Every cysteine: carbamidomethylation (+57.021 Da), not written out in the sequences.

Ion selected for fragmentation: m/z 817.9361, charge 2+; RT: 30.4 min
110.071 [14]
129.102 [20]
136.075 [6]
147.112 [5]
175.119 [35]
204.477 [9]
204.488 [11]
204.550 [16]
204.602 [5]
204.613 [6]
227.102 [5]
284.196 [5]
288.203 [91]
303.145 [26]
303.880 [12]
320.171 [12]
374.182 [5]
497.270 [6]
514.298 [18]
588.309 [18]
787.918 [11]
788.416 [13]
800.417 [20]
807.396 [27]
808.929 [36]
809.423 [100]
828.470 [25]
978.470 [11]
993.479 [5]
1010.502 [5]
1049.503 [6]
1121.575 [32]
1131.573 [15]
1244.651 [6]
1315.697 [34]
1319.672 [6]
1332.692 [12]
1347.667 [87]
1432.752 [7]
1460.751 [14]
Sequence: YRALSSEWKPEIR [near certain, 99%]
Mods: none | Formula: C74H115N21O21 | Share of listed intensity explained: 75% | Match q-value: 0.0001 | Protein: Neural cell adhesion molecule 1 (NCAM1, P13591) | Location: 649-661 | Order not fixed by the main ion series: Y1-R2, S5-E7, P10-E11
Peak labels: imm. Y at 136.075, y1+ at 175.119, internal-PE at 227.102, y2+ at 288.203, b2-NH3+ at 303.145, b2+ at 320.171, b3-NH3+ at 374.182, y4-NH3+ at 497.270, y4+ at 514.298, b7+ at 807.396, p-H2O++ at 808.929, p-NH3++ at 809.423, y6+ at 828.470, b8+ at 993.479, b9+ at 1121.575, y9+ at 1131.573, y10+ at 1244.651, y11+ at 1315.697, a11+ at 1319.672, b11+ at 1347.667, a12+ at 1432.752, b12+ at 1460.751

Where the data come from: The sample derives from Homo sapiens. Sample details: material: right atrium biopsy; clinical group: mitral valve regurgitation; fraction: 10. Proteins were proteolysed with trypsin. Tandem mass spectra were obtained on Q Exactive by means of HCD fragmentation.